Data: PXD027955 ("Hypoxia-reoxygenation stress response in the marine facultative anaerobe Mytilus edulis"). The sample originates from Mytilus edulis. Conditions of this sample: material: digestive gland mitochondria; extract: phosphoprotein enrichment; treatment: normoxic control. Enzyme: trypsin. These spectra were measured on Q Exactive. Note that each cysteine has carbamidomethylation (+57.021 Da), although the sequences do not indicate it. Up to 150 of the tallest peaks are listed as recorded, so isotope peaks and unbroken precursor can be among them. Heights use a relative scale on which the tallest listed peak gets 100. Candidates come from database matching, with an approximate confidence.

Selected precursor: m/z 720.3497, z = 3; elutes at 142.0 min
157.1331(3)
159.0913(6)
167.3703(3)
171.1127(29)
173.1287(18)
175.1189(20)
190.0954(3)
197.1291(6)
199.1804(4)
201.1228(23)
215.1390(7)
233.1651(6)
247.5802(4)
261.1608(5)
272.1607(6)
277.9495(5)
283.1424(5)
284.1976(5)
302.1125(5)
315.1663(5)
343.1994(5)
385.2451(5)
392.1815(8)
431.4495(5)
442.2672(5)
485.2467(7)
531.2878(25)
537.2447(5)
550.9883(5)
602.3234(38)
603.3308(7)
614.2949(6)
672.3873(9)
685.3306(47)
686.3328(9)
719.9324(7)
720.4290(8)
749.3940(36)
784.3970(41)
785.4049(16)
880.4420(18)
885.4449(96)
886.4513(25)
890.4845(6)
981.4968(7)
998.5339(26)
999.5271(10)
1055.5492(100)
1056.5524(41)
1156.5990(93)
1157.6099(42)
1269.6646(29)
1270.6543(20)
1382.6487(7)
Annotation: y(1)+ +R = 175.1189; y(5)+ = 531.2878; y(6)+ +A = 602.3234; y(7)+ +F = 749.3940; y(8)+ +M = 880.4420; b(3)+ +DLY = 392.1815; a(2)+ = 201.1228; int NTV = 315.1663; y(6)+ 13C = 603.3308
Ranking: {"DLYANTVLSGGSTMFAGIADR": 0.90}
Mods: none
Chemical formula: C93H147N25O32S
Theoretical neutral mass: 2158.0365 Da
Error: -4.3 ppm
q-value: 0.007
Order not fixed by the main ion series: D1-Y3, A4-T13, G17-D20